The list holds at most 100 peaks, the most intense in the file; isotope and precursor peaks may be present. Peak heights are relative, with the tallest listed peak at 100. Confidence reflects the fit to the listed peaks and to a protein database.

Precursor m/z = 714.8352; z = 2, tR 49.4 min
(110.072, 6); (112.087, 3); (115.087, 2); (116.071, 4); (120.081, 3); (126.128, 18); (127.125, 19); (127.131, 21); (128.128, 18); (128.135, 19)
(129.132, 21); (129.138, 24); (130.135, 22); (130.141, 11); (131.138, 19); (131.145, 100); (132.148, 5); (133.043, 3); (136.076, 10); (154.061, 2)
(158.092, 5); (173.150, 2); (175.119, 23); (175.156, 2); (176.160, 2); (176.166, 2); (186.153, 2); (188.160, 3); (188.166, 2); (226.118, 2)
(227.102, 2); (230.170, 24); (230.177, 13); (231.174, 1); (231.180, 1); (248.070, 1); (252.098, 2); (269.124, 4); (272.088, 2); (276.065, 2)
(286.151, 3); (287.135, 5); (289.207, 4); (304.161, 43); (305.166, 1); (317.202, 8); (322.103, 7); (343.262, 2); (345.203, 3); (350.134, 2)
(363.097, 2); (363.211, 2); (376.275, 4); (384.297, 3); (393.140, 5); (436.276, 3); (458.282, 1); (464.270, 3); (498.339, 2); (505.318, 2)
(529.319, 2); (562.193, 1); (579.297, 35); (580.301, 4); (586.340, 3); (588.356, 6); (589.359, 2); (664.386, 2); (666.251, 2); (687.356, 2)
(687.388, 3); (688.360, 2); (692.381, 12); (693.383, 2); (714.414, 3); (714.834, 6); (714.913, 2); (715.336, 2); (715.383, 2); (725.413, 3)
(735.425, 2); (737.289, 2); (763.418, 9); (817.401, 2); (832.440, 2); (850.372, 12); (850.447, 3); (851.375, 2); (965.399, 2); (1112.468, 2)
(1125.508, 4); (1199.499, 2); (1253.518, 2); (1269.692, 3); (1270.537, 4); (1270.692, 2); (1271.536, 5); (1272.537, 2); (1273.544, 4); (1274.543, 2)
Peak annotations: y1 at 175.119, y2 at 304.161, y5 at 666.251, y6 at 737.289, y7 at 850.372, y8 at 965.399, y9 at 1112.468, b1 at 317.202, b2 at 464.270, b3 at 579.297, b4 at 692.381, b5 at 763.418, b6 at 850.447, b8 at 1125.508, y1-NH3 at 158.092, y2-H2O at 286.151, y2-NH3 at 287.135, y4-NH3 at 562.193, b6-H2O at 832.440, a1 at 289.207, a2 at 436.276, a4 at 664.386, a5 at 735.425, precursor++ at 714.834, int SC(+57.02) at 248.070, int C(+57.02)D at 276.065, int SC(+57.02)D at 363.097, imm R-NH3 at 112.087, imm F at 120.081, imm C(cam) at 133.043, cleaved tag at 230.170, reporter ion at 126.128, reporter ion at 127.125, reporter ion at 127.131, reporter ion at 128.128, reporter ion at 128.135, reporter ion at 129.132, reporter ion at 129.138, reporter ion at 130.135, reporter ion at 130.141, reporter ion at 131.138, reporter ion at 131.145, reporter ion isotope at 132.148, cleaved tag isotope at 231.174, y2 isotope at 305.166, b3 isotope at 580.301, b4 isotope at 693.383, precursor++ isotope at 715.336, y7 isotope at 851.375
ID: (+229.16)-SFDLASC(+57.02)DER
How sure: firm
Modifications: a TMT 6/10/11-plex tag on the N-terminus and carbamidomethylation on C7 | Molecular formula: C56[13C]4H94N15[15N]O22S | Calculated mass: 1427.6554 Da | Precursor mass error: +0.3 ppm | Explained intensity: 78% | Bonds covered: 8 of 9 | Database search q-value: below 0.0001 | Taxon: Homo sapiens | Neutral mass: 1427.656 Da

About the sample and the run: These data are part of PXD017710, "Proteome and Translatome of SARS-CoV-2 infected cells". Biological source: Homo sapiens. Sample details: run type: fraction series; material: cells; fraction: 2. Digestion protease: trypsin. How were the spectra acquired? On Q Exactive HF, using HCD.